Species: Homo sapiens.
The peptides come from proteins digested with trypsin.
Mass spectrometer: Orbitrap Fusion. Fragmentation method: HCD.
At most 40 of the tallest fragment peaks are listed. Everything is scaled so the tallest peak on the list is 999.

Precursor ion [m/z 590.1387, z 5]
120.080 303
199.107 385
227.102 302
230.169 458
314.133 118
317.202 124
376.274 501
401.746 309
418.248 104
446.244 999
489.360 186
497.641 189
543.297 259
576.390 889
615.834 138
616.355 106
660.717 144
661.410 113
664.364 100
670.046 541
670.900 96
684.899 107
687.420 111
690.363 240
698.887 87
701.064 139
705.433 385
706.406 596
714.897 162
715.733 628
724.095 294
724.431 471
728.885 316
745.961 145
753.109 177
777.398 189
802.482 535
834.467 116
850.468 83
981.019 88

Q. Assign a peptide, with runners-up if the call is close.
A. (tmt)-SEPFSPSLRPEPPK(tmt)HPESIK(tmt)
Certainty: confident

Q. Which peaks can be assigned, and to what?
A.
* 446.244 = b2
* 576.390 = y3
* 715.733 = b15+++
* 670.046 = b14+++
* 802.482 = y5
* 376.274 = y1
* 724.431 = y15+++ isotope
* 230.169 = whole tag
* 199.107 = internal EP-CO
* 705.433 = y4
* 728.885 = b11++
* 401.746 = y5++
* 120.080 = imm F
* 227.102 = internal EP
* 724.095 = y15+++
* 543.297 = b3
* 690.363 = b4
* 777.398 = b5
* 497.641 = y9+++
* 489.360 = y2
* 753.109 = y16+++
* 745.961 = y9++
* 615.834 = b9++
* 317.202 = b1
* 314.133 = internal PES
* 687.420 = y4-H2O
* 418.248 = a2
* 664.364 = b10++

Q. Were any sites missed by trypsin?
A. Cleavage was missed after K14, for a total of 1.

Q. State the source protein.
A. Bromodomain-containing protein 4 (BRD4, O60885), residues 1122 to 1141.

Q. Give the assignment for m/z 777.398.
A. The signal at m/z 777.398 corresponds to b5, namely the first 5 residues (SEPFS), charge 1+.